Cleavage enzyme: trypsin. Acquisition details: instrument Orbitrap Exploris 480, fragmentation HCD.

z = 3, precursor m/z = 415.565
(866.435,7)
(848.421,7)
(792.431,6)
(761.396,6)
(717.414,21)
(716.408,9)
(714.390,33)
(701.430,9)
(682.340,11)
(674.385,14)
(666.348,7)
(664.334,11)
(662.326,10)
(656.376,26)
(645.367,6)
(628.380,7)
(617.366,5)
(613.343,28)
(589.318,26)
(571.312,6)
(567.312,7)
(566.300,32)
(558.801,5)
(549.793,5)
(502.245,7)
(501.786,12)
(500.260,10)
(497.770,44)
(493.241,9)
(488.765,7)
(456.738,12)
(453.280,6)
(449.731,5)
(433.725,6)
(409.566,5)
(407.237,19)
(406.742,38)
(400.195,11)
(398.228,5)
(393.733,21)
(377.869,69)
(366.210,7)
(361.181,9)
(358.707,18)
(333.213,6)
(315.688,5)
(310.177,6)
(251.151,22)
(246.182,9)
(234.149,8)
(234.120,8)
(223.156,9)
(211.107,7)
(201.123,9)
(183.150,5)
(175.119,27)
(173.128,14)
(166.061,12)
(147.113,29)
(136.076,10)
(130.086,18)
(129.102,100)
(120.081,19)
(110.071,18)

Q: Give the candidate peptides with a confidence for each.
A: LHKDRFDVSK
P(correct): 0.99

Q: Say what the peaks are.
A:
* 129.10 = y(1)-H2O
* 377.87 = y(9) 3+
* 497.77 = y(8) 2+
* 566.30 = y(9) 2+
* 147.11 = y(1)
* 251.15 = b(2)
* 120.08 = imm F
* 130.09 = y(1)-NH3
* 110.07 = imm H
* 456.74 = b(7) 2+
* 223.16 = a(2)
* 866.44 = y(7)
* 848.42 = y(7)-H2O
* 488.77 = y(8)-H2O 2+
* 433.73 = y(7) 2+
* 333.21 = y(3)
* 549.79 = b(9) 2+